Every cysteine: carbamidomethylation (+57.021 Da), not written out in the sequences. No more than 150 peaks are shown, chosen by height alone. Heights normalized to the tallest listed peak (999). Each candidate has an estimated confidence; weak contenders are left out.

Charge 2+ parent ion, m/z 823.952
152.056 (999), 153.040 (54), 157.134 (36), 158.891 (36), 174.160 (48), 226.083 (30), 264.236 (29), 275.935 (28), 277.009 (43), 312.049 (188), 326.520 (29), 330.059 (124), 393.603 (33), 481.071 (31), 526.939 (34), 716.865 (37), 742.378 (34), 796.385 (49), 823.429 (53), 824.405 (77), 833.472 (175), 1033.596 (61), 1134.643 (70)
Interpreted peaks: 833.472 y8; 1033.596 y10 +SL; 1134.643 y11 +T; 157.134 a2
Peptide: ALAEQTSLSTGSQLIK
Confidence: 60%
Precursor neutral mass: 1645.889 Da

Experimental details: The sample derives from Caenorhabditis elegans. Experimental condition: material: whole worm lysate, RNA bait pulldown; time: gravid adult; medium: NGM plates with E. coli HB101. The digestion used trypsin. Tandem mass spectra were obtained on Q Exactive. Fragment peaks have been charge-reduced to 1+ wherever their charge could be determined.